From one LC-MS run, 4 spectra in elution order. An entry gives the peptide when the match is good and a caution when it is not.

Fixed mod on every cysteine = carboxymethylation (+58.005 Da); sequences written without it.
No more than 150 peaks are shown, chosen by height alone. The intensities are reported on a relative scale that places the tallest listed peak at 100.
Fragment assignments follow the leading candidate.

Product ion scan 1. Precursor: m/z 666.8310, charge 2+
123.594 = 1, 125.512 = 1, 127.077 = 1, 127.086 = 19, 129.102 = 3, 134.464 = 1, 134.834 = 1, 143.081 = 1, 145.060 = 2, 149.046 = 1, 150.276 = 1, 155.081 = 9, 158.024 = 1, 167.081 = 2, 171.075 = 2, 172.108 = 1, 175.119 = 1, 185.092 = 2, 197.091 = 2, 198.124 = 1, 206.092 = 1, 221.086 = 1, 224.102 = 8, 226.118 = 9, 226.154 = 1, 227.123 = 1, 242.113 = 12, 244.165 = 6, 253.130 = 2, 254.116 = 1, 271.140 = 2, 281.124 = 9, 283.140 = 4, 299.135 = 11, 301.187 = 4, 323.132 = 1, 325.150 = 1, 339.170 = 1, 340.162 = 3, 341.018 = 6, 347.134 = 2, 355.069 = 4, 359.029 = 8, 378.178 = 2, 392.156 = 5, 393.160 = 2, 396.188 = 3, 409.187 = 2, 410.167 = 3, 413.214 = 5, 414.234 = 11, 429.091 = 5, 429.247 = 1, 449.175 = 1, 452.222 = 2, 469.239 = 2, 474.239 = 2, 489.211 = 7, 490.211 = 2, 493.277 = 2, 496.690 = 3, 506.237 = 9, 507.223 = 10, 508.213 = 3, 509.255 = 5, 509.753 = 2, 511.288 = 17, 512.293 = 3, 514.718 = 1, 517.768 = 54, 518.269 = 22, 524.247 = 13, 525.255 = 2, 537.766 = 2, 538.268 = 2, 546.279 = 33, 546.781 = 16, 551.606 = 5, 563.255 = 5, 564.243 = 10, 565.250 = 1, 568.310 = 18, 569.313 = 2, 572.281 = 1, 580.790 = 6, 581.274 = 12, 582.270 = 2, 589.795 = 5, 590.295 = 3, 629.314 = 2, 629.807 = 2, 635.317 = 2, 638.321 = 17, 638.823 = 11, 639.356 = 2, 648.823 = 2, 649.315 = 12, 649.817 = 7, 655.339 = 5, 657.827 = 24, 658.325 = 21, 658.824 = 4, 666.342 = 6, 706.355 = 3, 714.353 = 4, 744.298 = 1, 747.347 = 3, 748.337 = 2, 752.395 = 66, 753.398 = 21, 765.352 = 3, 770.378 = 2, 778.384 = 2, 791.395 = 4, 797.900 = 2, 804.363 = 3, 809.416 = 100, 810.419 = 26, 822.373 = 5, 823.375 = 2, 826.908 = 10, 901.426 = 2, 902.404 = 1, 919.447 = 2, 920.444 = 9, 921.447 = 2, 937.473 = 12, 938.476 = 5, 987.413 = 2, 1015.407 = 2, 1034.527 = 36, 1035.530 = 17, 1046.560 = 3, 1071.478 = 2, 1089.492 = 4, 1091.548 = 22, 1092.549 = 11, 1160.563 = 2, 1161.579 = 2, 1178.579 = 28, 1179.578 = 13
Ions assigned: none made
Candidates: no peptide assigned

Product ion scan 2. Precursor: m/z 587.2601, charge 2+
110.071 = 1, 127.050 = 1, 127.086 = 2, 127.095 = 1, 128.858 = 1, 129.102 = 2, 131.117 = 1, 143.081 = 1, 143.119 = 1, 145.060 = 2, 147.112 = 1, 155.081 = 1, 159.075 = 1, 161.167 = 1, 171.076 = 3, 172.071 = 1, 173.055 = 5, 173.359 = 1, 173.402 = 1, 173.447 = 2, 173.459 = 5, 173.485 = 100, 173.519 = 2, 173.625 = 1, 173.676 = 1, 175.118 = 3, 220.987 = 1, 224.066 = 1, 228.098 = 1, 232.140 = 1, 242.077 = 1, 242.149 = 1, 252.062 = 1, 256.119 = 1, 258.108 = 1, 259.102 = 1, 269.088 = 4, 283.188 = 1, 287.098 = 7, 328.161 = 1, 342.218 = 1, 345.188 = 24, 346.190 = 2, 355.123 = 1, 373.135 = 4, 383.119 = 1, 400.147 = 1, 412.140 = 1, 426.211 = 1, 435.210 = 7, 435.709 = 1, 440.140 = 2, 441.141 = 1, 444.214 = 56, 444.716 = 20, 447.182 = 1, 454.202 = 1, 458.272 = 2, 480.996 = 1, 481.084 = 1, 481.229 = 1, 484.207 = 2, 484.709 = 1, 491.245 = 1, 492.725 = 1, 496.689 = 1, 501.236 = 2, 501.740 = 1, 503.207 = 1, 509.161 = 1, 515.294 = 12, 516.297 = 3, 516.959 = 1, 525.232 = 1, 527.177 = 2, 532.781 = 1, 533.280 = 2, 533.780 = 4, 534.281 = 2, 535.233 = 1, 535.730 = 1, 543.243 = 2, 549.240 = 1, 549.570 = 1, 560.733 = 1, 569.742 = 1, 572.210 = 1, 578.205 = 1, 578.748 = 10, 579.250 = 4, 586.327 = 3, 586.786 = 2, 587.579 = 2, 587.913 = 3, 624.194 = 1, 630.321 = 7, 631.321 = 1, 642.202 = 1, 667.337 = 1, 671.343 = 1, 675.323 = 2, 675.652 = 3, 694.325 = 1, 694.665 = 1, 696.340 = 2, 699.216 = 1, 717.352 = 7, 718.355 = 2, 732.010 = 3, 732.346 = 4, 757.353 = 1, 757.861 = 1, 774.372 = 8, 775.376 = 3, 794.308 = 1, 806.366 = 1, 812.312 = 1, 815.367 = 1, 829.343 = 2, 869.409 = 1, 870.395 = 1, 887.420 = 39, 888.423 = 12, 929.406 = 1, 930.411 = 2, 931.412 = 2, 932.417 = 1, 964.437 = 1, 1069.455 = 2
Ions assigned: none made
Candidates: none found

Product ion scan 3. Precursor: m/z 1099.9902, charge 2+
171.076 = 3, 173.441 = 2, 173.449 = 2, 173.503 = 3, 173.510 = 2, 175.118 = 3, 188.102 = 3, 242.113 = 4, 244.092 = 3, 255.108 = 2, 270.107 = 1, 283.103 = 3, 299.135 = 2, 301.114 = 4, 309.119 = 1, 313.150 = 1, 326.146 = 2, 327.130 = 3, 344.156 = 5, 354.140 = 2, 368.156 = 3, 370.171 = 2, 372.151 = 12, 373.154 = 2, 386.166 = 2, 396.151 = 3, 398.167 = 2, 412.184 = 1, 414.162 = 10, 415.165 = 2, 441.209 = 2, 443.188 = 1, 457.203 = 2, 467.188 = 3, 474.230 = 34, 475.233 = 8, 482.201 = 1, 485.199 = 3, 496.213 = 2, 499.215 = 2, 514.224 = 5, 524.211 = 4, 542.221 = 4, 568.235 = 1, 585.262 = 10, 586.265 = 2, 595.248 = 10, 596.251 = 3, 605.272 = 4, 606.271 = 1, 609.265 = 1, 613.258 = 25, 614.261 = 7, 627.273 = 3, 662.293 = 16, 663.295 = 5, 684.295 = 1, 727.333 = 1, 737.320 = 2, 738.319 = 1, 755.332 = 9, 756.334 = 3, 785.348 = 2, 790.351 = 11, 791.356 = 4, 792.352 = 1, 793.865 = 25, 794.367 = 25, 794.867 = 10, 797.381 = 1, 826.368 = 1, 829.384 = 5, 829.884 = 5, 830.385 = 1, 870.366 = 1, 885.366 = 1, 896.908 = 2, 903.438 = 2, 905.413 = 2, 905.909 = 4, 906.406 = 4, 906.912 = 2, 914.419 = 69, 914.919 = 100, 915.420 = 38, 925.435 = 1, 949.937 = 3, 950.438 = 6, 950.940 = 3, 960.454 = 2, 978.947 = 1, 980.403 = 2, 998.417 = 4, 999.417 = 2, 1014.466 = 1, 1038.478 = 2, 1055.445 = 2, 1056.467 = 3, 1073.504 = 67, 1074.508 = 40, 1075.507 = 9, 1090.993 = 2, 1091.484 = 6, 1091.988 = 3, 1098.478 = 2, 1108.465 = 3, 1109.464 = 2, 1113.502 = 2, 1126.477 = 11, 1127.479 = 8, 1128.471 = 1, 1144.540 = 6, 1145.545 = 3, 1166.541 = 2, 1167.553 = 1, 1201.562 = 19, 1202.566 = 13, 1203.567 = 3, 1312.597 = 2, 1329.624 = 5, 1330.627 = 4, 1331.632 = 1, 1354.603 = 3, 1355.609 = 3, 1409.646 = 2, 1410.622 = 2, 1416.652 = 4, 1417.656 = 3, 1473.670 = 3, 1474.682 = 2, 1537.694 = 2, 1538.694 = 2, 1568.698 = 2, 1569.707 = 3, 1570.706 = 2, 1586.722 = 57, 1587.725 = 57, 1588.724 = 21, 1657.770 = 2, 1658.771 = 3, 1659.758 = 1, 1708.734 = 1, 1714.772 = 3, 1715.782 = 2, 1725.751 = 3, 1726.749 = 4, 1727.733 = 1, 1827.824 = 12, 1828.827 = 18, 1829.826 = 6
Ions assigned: none made
Candidates: no peptide assigned

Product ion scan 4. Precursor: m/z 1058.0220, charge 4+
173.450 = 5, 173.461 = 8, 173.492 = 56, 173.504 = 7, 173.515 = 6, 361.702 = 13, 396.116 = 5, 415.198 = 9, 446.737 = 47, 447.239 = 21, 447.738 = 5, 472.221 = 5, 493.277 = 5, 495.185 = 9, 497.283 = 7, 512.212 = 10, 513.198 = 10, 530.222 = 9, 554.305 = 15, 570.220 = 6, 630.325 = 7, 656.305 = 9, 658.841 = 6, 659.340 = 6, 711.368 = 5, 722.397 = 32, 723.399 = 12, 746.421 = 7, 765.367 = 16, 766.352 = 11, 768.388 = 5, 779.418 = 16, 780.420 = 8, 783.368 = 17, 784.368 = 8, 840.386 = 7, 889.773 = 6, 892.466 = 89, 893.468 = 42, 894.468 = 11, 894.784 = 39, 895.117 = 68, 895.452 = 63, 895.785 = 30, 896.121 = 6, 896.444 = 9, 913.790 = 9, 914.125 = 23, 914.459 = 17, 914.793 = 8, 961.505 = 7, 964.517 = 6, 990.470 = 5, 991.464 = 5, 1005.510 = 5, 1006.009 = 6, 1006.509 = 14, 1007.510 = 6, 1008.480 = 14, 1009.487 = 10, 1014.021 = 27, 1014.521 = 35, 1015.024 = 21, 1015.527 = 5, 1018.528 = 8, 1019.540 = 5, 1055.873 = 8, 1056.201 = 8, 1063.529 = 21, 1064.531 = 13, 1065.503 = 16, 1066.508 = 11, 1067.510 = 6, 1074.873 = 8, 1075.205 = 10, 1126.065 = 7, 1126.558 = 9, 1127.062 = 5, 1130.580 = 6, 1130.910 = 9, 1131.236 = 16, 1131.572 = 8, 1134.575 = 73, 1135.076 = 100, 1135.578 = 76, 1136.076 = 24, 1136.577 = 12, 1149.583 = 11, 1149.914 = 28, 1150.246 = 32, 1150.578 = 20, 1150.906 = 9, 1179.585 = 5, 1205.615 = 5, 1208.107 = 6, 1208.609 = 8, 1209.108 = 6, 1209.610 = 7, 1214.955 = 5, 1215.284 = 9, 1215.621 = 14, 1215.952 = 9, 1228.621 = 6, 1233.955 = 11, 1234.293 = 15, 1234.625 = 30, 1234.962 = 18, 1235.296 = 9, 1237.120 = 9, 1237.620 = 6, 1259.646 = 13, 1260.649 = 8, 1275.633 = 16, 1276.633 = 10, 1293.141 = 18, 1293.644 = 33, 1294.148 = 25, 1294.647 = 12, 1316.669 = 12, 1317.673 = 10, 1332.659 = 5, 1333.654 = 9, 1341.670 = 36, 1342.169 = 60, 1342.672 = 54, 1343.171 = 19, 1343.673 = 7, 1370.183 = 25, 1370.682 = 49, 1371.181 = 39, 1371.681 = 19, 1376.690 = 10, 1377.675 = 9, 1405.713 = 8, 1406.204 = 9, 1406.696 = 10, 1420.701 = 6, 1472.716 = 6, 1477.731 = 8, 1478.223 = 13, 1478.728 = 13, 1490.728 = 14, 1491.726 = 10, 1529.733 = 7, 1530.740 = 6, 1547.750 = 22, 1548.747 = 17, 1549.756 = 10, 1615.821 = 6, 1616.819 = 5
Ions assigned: none made
Candidates: no peptide assigned

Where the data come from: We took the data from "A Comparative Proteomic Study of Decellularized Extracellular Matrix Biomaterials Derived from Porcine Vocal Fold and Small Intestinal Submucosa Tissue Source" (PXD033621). The sample was taken from Sus scrofa. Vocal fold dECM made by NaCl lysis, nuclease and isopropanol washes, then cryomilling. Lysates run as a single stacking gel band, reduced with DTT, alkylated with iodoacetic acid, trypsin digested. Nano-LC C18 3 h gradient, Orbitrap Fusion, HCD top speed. Sample conditions: material: vocal fold; treatment: decellularized. Cleaved with trypsin. Recorded on Orbitrap Fusion.